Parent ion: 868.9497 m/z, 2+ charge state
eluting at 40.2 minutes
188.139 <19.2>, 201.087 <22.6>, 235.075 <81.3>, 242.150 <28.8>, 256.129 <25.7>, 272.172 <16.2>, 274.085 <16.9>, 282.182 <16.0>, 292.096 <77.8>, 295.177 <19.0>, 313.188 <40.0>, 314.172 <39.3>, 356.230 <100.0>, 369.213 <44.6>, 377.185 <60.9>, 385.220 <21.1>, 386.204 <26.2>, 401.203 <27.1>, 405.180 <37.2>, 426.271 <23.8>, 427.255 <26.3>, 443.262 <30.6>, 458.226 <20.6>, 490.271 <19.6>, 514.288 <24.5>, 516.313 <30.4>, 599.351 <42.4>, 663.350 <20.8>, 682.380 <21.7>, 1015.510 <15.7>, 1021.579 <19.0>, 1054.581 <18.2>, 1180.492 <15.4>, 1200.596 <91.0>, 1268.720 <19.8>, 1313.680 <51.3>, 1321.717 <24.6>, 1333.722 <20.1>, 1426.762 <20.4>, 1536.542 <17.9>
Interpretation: SM(+15.99)GILTEQVVM(+15.99)LQQK
Posterior probability: 0.90
Runners-up: -
Modified residues: oxidation on M2 and oxidation on M11
Monoisotopic mass: 1735.8848 Da
Precursor mass error: +0.0 ppm
Cleavages seen: 5 of 14
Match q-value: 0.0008
From protein: DNA polymerase III, delta subunit, putative (CT1606, Q8KC20)
Location: 132-146
Protein's organism: Chlorobaculum tepidum
Observed mass: 1735.885 Da
Stretches of unproven order: S1-M2, L5-V10, L12-K15
Ion assignments:
- 235.075: b2
- 292.096: b3
- 377.185: a4
- 599.351: y5-CH4SO
- 405.180: b4
- 516.313: y4
- 386.204: y3-NH3
- 385.220: y3-H2O
- 663.350: y5
- 458.226: int(TEQV)
- 1268.720: y11-CH4SO
- 274.085: b3-H2O

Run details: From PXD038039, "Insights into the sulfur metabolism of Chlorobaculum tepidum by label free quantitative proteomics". Source organism: Chlorobaculum tepidum TLS. Recorded for this sample: material: extracellular sulfur globules; time: 40 hours post incubation. enzyme=trypsin. The experiment used HCD for fragmentation.